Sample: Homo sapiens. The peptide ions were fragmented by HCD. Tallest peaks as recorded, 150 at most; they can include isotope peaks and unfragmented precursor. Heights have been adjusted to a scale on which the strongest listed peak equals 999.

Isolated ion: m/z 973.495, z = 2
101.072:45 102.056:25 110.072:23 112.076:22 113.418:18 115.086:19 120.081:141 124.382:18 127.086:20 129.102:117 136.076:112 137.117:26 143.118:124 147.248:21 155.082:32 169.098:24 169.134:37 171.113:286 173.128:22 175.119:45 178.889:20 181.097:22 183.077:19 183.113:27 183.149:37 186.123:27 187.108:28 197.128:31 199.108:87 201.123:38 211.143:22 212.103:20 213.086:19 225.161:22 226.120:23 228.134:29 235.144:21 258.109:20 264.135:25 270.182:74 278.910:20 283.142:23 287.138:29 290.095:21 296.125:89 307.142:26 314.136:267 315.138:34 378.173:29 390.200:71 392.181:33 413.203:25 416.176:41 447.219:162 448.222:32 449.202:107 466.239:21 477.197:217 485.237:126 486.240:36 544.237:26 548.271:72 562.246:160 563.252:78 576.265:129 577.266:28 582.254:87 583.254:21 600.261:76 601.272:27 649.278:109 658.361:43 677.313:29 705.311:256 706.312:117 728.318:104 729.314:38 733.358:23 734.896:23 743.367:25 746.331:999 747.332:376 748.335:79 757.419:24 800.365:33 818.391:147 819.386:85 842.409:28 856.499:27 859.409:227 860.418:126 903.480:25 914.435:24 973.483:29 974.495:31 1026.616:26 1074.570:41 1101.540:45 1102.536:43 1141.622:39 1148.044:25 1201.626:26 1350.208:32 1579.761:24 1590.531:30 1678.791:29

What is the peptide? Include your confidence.
GLVPTDYVEILPSDGKDQ (99%)

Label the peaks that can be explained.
{"101.072": "immonium Q", "102.056": "immonium E", "136.076": "immonium Y", "143.118": "a2", "169.134": "int VP-CO", "171.113": "b2", "181.097": "int PT-H2O", "183.149": "int LP-CO", "186.123": "int GK", "197.128": "int VP", "199.108": "int PT", "211.143": "int LP", "270.182": "b3", "296.125": "int PTD-H2O", "314.136": "int PTD", "315.138": "int PTD 13C", "390.200": "y3", "392.181": "int YVE", "413.203": "int VPTD", "416.176": "int DGKD", "447.219": "y4", "448.222": "y4 13C", "477.197": "int PTDY", "485.237": "int PSDGK", "486.240": "int PSDGK 13C", "544.237": "y5-H2O", "562.246": "y5", "563.252": "y5 13C", "576.265": "int PTDYV", "577.266": "int PTDYV 13C", "600.261": "int PSDGKD", "649.278": "y6", "705.311": "int PTDYVE", "706.312": "int PTDYVE 13C", "728.318": "y7-H2O", "746.331": "y7", "747.332": "y7 13C", "748.335": "y7 13C2", "859.409": "y8", "860.418": "y8 13C", "973.483": "precursor++", "1101.540": "y10", "1102.536": "y10 13C", "1579.761": "y14"}

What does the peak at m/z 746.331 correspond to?
Identity of m/z 746.331: y7 - the last 7 residues (PSDGKDQ), charge 1+.